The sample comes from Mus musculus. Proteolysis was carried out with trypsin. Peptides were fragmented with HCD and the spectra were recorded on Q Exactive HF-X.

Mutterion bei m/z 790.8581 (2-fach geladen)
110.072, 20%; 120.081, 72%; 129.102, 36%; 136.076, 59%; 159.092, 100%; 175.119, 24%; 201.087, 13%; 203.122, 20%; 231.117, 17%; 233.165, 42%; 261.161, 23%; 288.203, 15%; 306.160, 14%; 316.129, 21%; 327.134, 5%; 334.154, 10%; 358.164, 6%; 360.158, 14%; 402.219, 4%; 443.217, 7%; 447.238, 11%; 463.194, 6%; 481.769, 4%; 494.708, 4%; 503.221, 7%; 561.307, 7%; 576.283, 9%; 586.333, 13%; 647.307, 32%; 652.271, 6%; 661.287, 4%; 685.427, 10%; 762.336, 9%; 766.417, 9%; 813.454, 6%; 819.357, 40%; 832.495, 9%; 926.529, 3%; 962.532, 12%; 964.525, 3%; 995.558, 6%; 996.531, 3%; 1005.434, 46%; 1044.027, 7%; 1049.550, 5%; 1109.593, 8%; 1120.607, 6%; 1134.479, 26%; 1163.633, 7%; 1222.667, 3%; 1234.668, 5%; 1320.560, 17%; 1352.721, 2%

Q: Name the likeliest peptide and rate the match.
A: LFWEWGDGFHMR
Certainty: 99%

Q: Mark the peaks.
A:
  110.072 immonium H
  120.081 immonium F
  159.092 immonium W
  175.119 y1
  233.165 a2
  261.161 b2
  306.160 y2
  316.129 int(WE)
  334.154 int(FW)
  443.217 y3
  447.238 b3
  463.194 int(FWE)
  494.708 y8-NH3^2
  503.221 y8^2
  576.283 b4
  647.307 y5
  652.271 y10-NH3^2
  762.336 y6
  819.357 y7
  1005.434 y8
  1134.479 y9
  1320.560 y10

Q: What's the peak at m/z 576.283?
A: Ion: b4. m/z: 576.283. Corresponds to the first 4 residues (LFWE), charge 1+.

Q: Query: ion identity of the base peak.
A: At m/z 159.092: immonium W, corresponding to the immonium ion of tryptophan.

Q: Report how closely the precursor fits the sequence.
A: Theory gives m/z 790.8588; the error is then -0.9 ppm.

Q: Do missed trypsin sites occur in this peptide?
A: There are none.